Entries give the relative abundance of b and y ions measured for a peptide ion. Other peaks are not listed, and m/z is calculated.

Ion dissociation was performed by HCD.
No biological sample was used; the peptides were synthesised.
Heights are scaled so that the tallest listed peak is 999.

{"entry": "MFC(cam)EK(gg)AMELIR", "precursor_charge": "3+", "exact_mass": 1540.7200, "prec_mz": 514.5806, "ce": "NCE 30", "productMz": [175.119,279.116,288.203,331.189,401.287,439.147,441.186,487.776,530.330,552.297,568.189,632.313,661.370,705.847,732.407,881.364,974.545,1103.588], "h": [380,140,170,60,400,110,30,60,999,50,90,370,789,280,629,80,110,80], "assignment": ["y1","b2","y2","y5++","y3","b3","b6++","y7++","y4","y8++","b4","y9++","y5","y10++","y6","b6","y7","y8"]}

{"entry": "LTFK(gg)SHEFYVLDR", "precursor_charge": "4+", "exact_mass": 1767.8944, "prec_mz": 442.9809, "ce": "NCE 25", "productMz": [175.119,202.119,215.139,251.653,290.146,403.230,479.243,502.298,518.928,539.769,552.611,552.777,583.285,634.309,665.362,683.843,704.354,812.430,957.479,1104.547], "h": [140,60,130,20,280,999,20,170,60,10,30,90,20,230,20,20,40,10,10,20], "assignment": ["y1","y3++","b2","y4++","y2","y3","b7++","y4","y11+++","y8++","y12+++","b8++","y9++","b9++","y5","b10++","y10++","y6","b7","b8"]}

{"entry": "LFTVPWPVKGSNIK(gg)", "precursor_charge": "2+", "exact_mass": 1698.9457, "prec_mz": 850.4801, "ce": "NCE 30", "productMz": [261.160,362.207,374.240,478.780,563.326,571.819,620.346,632.336,669.880,744.408,760.431,956.552,1142.632,1239.684,1326.720,1338.753,1439.805], "h": [509,500,40,20,30,50,150,50,30,20,140,659,90,999,30,30,50], "assignment": ["b2","b3","y2","y8++","b10++","y9++","y10++","y5","y11++","b6","y6","y8","y9","y10","b12","y11","y12"]}

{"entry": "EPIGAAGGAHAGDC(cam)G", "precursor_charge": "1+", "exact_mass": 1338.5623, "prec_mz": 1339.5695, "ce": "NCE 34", "productMz": [479.155,616.214,687.252,724.362,744.273,801.294,861.421,872.332,932.458,943.369,1000.390,1210.527], "h": [160,999,160,230,190,420,370,360,280,210,380,150], "assignment": ["y5","y6","y7","b9","y8","y9","b10","y10","b11","y11","y12","y14"]}